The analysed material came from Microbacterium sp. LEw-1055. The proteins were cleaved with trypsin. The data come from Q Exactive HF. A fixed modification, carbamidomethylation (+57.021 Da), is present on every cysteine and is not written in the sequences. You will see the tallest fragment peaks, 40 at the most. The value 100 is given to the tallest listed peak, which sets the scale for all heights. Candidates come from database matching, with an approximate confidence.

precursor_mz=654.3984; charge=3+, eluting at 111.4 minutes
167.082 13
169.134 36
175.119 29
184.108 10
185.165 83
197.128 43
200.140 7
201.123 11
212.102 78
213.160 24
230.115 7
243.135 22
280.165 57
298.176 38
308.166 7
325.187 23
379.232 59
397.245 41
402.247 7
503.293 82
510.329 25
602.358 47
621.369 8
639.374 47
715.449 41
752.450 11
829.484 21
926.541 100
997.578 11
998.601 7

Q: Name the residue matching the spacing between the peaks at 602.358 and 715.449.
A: A residue mass of 113.084, that of leucine or isoleucine (L/I), matches the observed gap of 113.091.

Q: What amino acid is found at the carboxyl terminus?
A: Arginine (R).

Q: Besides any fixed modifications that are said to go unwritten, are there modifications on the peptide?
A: No, none to report.

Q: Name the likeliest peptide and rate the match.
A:
1) LVPVTVIEIAPNLVTQVR (99%)

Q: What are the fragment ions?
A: 169.134 int(VP-CO) | 175.119 y1 | 184.108 int(PN-CO) | 185.165 a2 | 197.128 int(VP) | 201.123 int(VT) | 212.102 int(PN) | 213.160 b2 | 230.115 int(TQ) | 243.135 int(IE) | 280.165 int(PVT-H2O) | 298.176 int(PVT) | 325.187 int(PNL) | 397.245 int(VPVT) | 402.247 y3 | 503.293 y4 | 510.329 b5 | 602.358 y5 | 639.374 int(PVTVIE) | 715.449 y6 | 829.484 y7 | 926.541 y8 | 997.578 y9

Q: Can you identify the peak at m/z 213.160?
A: The ion b2 gives the peak at m/z 213.160; it corresponds to the first 2 residues (LV), charge 1+.